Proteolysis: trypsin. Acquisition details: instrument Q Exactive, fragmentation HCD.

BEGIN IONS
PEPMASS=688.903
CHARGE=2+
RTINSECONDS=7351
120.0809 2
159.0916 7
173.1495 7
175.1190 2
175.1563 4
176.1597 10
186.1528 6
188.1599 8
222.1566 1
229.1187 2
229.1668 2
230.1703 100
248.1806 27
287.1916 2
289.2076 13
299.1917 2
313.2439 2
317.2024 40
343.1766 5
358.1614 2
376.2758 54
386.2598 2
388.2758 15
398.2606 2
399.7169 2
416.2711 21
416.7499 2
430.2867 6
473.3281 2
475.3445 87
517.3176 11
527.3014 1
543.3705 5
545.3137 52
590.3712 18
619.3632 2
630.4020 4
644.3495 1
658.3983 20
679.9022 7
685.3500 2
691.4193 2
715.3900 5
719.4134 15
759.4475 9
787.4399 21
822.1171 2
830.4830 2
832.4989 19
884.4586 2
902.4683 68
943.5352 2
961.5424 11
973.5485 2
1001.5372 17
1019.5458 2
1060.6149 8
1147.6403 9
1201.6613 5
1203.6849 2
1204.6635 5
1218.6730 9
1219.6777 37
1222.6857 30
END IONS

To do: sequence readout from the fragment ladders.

The precursor ion (m/z 688.903, charge 2+) has a neutral mass of 1375.791 Da.

Take water plus a proton (19.018) as the start and read the y series from the C-terminus:
y1 376.2758: +357.2580 = K(+229.16)
y2 475.3445: +99.0687 = V
y3 590.3712: +115.0267 = D
y4 719.4134: +129.0422 = E
y5 832.4989: +113.0855 = L/I
y6 961.5424: +129.0435 = E
y7 1060.6149: +99.0725 = V
The gap from the last y ion to the whole peptide (MH+) is 316.18, which corresponds to S with the terminal +229.16

With a proton (1.007) as the starting point, the b ladder from the N-terminus reads:
b1 317.2024: +316.1951 = S with the terminal +229.16
b2 416.2711: +99.0687 = V
b3 545.3137: +129.0426 = E
b4 658.3983: +113.0846 = L/I
b5 787.4399: +129.0416 = E
b6 902.4683: +115.0284 = D
b7 1001.5372: +99.0689 = V
MH+ - H2O - last b ion: 357.25 = K(+229.16)

This spectrum was matched to [TMT6plex]-SVELEDVK[TMT6plex], which has a computed mass of 1375.796 Da. The masses do not tell L from I, so that choice is not read from the ladders.

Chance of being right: 99%
Assignments:
229.1187: int. VE
230.1703: cleaved tag
289.2076: a1
317.2024: b1
358.1614: int. LED
376.2758: y1
388.2758: a2
398.2606: b2-H2O
416.2711: b2
416.7499: y5++
475.3445: y2
517.3176: a3
527.3014: b3-H2O
545.3137: b3
590.3712: y3
630.4020: a4
658.3983: b4
679.9022: precursor-H2O++
719.4134: y4
759.4475: a5
787.4399: b5
832.4989: y5
884.4586: b6-H2O
902.4683: b6
943.5352: y6-H2O
961.5424: y6
1001.5372: b7
1060.6149: y7